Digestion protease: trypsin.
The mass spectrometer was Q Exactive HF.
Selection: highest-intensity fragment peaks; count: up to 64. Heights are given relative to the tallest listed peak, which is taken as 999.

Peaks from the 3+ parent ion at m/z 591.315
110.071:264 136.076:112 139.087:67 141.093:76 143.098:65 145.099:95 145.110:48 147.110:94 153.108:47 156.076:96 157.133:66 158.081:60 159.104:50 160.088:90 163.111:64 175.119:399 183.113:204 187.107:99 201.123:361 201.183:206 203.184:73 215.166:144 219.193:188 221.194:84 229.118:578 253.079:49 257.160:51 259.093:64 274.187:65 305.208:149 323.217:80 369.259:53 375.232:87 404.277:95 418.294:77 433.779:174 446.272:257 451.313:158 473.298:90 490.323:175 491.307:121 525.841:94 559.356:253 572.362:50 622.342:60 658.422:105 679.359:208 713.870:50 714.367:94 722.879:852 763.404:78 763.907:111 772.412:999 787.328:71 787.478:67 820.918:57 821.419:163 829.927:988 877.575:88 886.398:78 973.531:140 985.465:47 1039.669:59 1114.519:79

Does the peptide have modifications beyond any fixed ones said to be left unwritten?
No modification to report.

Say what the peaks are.
175.119,y1
274.187,y2
375.232,y3
446.272,y4
559.356,y5
658.422,y6
973.531,y9
622.342,y11(2+)
679.359,y12(2+)
722.879,y13(2+)
772.412,y14(2+)
829.927,y15(2+)
229.118,b2
985.465,b9
1114.519,b10
257.160,y2-NH3
713.870,y13-H2O(2+)
714.367,y13-NH3(2+)
763.404,y14-H2O(2+)
820.918,y15-H2O(2+)
821.419,y15-NH3(2+)
201.123,a2
187.107,int VS
259.093,int EE
763.907,y14-H2O(2+) isotope

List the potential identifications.
IDVSNNRGEEVLATVR - secure

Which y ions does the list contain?
y1, y2, y3, y4, y5, y6, y9, y11, y12, y13, y14 and y15.